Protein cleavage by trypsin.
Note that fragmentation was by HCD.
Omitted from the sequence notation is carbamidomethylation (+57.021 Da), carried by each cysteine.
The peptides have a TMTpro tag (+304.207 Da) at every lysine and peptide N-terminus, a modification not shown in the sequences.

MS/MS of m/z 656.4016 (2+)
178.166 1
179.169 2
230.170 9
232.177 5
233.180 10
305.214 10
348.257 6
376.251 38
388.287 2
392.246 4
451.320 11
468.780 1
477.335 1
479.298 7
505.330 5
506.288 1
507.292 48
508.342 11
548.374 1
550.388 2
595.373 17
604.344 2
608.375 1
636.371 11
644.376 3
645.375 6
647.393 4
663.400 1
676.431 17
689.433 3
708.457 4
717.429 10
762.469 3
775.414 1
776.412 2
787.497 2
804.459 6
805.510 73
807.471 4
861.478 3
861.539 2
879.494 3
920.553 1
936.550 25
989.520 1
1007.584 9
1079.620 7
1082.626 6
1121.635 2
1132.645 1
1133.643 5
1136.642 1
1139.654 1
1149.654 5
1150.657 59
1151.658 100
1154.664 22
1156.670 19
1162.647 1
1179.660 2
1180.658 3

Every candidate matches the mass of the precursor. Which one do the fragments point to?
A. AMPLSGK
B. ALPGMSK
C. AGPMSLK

AMPLSGK (A). Matched ions (b and y): 13 for A, 5 for B and 5 for C.

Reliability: confident, 99%
Peak labels: 305.214 is tag ion, 348.257 is a1, 376.251 is b1, 451.320 is y1, 468.780 is y6++, 479.298 is a2, 507.292 is b2, 508.342 is y2, 595.373 is y3, 604.344 is b3, 647.393 is precursor-H2O++, 689.433 is a4, 708.457 is y4, 717.429 is b4, 787.497 is y5-H2O, 804.459 is b5, 805.510 is y5, 861.478 is b6, 936.550 is y6